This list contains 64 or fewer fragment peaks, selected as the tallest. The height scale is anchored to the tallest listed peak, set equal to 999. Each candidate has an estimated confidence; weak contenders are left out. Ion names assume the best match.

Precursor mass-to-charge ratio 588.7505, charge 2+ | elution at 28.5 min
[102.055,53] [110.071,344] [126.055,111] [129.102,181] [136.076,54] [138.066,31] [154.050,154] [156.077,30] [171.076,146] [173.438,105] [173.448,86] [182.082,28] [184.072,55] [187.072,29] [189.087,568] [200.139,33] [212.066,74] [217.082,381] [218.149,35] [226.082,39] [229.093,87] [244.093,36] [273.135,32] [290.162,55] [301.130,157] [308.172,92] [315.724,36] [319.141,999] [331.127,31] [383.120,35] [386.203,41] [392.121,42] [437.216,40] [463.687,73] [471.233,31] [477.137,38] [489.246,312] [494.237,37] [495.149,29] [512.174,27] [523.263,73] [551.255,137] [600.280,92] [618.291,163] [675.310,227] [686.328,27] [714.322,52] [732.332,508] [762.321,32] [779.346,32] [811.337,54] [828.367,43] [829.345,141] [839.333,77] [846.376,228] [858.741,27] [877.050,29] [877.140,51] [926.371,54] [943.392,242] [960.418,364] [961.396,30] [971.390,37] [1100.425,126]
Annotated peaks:
y1+ +Y	182.082
y2+ +H	319.141
y4+ +GI	489.246
y5+ +E	618.291
y6+ +G	675.310
y7+ +G	732.332
y8+ +N	846.376
y9+ +N	960.418
b2+ +SE	217.082
b3+ +N	331.127
y2-H2O+	301.130
y4-H2O+	471.233
y5-H2O+	600.280
y7-H2O+	714.322
y8-H2O+	828.367
y8-NH3+	829.345
y9-NH3+	943.392
a2+	189.087
internal GE	187.072
internal EN-H2O	226.082
internal NN	229.093
internal EN	244.093
internal GIH	308.172
internal EGIH	437.216
imm(E)	102.055
imm(H)	110.071
imm(Y)	136.076
Match: SENNGGEGIHY
Confidence: secure, 99%
Theoretical neutral mass: 1175.4843 Da
Precursor mass error: +1.8 ppm
Matched intensity: 70%
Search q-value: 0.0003
Source protein: DNA-dependent protein kinase catalytic subunit (PRKDC, P78527)
Protein positions: 2174-2184
Protein's organism: Homo sapiens
Observed mass: 1175.486 Da
Residues the ladder does not order: S1-E2, G8-I9

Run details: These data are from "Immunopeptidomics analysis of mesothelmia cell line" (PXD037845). Taxon: Homo sapiens. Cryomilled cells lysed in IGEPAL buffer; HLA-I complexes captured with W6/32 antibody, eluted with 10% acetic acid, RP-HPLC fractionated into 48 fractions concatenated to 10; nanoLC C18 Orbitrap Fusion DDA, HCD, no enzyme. Data were acquired on peptides that had not been treated with a protease. The instrument was Orbitrap Fusion.